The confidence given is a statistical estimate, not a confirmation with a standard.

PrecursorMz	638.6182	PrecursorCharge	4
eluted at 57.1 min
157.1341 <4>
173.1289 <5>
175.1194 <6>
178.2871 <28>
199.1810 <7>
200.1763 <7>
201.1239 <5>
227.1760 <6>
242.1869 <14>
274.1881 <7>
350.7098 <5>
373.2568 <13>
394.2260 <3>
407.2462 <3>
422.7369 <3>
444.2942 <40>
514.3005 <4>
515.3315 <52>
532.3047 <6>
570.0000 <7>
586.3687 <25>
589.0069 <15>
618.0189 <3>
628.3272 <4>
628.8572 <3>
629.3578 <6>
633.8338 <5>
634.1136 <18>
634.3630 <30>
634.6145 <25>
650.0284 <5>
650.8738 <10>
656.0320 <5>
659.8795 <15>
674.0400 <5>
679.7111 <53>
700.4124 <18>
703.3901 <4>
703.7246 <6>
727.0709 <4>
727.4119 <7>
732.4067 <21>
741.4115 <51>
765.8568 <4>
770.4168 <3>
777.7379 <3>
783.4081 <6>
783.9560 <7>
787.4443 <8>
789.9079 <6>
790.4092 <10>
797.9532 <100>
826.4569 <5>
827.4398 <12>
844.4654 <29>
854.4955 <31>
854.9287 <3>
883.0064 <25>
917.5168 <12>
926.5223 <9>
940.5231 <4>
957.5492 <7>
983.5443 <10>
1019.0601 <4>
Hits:
  IIIASHRPDITTYLLGSNAAAVVR (secure)
Molecular formula: C114H191N33O33
Share of listed intensity explained: 84%
Source protein: Universal stress protein F (uspF, P0A4P7)
Residues: 111-134
Taxon: Escherichia coli
Observed mass: 2550.444 Da
Specificity: one end was not made by the enzyme
Residues whose order the peaks leave open: I3-T12
Peak identities:
157.1341 <4> "unknown"
173.1289 <5> "unknown"
175.1194 <6> "y1"
178.2871 <28> "unknown"
199.1810 <7> "a2"
200.1763 <7> "unknown"
201.1239 <5> "unknown"
227.1760 <6> "b2"
242.1869 <14> "unknown"
274.1881 <7> "y2"
350.7098 <5> "y7++"
373.2568 <13> "y3"
394.2260 <3> "y8++"
407.2462 <3> "unknown"
422.7369 <3> "y9++"
444.2942 <40> "y4"
514.3005 <4> "unknown"
515.3315 <52> "y5"
532.3047 <6> "b14+++"
570.0000 <7> "b15+++"
586.3687 <25> "y6"
589.0069 <15> "b16+++"
618.0189 <3> "b17+++"
628.3272 <4> "unknown"
628.8572 <3> "unknown"
629.3578 <6> "unknown"
633.8338 <5> "unknown"
634.1136 <18> "prec-H2O++++"
634.3630 <30> "prec-NH3++++"
634.6145 <25> "prec-NH3++++ M+1"
650.0284 <5> "unknown"
650.8738 <10> "b12-H2O++"
656.0320 <5> "b18+++"
659.8795 <15> "b12++"
674.0400 <5> "unknown"
679.7111 <53> "b19+++"
700.4124 <18> "y7"
703.3901 <4> "b20+++"
703.7246 <6> "b20+++ M+1"
727.0709 <4> "b21+++"
727.4119 <7> "b21+++ M+1"
732.4067 <21> "b13-H2O++"
741.4115 <51> "b13++"
765.8568 <4> "unknown"
770.4168 <3> "y8-NH3"
777.7379 <3> "unknown"
783.4081 <6> "unknown"
783.9560 <7> "unknown"
787.4443 <8> "y8"
789.9079 <6> "unknown"
790.4092 <10> "unknown"
797.9532 <100> "b14++"
826.4569 <5> "y9-H2O"
827.4398 <12> "y9-NH3"
844.4654 <29> "y9"
854.4955 <31> "b15++"
854.9287 <3> "unknown"
883.0064 <25> "b16++"
917.5168 <12> "b17-H2O++"
926.5223 <9> "b17++"
940.5231 <4> "y10-NH3"
957.5492 <7> "y10"
983.5443 <10> "b18++"
1019.0601 <4> "b19++"

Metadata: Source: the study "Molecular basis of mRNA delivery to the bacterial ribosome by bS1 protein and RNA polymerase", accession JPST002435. Origin (species): Escherichia coli. Sample conditions: fraction: peptide SEC fraction 7. Cleavage enzyme: trypsin. Acquired on Orbitrap Fusion Lumos with HCD.